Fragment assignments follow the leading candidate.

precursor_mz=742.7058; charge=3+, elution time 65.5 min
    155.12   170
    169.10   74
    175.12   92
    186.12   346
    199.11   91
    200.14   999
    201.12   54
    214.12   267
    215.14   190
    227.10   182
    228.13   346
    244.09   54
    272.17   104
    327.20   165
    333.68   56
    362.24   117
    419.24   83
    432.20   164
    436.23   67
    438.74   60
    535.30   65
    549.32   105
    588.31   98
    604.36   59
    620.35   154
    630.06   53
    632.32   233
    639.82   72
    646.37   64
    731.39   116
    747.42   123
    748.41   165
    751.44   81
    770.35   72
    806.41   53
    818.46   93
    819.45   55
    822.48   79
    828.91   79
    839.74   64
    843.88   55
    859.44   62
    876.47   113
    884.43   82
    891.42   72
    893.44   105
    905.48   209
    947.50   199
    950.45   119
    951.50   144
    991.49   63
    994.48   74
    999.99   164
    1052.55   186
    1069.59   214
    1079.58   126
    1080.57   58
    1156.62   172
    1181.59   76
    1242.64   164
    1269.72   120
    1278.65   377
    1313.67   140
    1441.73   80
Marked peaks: a2 = 200.14, b2 = 228.13, b3 = 327.20, y3 = 362.24, y5 = 604.36, y6 = 751.44, y7 = 822.48, y14^2+ = 828.91, y15-17^2+ = 884.43, y16^2+ = 950.45, y8 = 951.50, y17-17^2+ = 991.49, y17^2+ = 999.99, y9 = 1079.58, y10 = 1242.64, y11 = 1313.67, y12 = 1441.73
Best candidate: [Carbamidomethyl]-GIVDQSQQAYQEAFEISKK [leaning, 70%]
Observed mass: 2225.096 Da

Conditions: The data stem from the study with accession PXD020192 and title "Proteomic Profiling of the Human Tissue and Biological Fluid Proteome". The sample analysed here came from Homo sapiens. Sample conditions: material: frontal cortex; clinical group: normal. The digestion used trypsin. Note that the data were acquired on Q Exactive HF with HCD fragmentation.